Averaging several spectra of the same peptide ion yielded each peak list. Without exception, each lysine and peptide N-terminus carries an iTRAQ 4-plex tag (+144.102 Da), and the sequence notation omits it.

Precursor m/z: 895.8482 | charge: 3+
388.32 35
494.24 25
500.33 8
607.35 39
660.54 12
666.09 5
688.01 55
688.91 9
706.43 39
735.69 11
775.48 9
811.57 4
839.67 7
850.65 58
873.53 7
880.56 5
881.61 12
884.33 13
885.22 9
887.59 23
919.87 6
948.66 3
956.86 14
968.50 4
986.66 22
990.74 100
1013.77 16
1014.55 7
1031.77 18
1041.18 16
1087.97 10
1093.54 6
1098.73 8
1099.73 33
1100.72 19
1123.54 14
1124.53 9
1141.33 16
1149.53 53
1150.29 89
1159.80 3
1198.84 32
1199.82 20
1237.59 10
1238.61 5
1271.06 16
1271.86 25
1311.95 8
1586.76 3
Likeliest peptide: GYELVSGGTDNHLVLVNLKPK (0.99)
Share of listed intensity explained: 69%
Bond coverage: 14 of 20
Species: Arabidopsis thaliana
Stretches of unproven order: G1-E3, S6-T9, P20-K21
Assigned peaks: 990.74 [y16++] | 850.65 [b15++] | 688.01 [b12++] | 1149.53 [b19++] | 607.35 [b4] | 706.43 [b5] | 388.32 [y2] | 1099.73 [y7] | 1198.84 [y8] | 494.24 [b3] | 887.59 [y5] | 986.66 [y6] | 1199.82 [y8 isotope] | 1100.72 [y7 isotope] | 1013.77 [b18++] | 1123.54 [b10] | 956.86 [b17++] | 660.54 [y3] | 735.69 [b13-H2O++ or b13-NH3++] | 1237.59 [b11] | 1124.53 [b10 isotope] | 775.48 [b6-H2O] | 1311.95 [y9] | 839.67 [y12++] | 1238.61 [b11 isotope] | 1586.76 [b14]

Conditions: The specimen is from Arabidopsis thaliana. Fragmentation used: CID. Fragment m/z values are accurate only to about 0.5.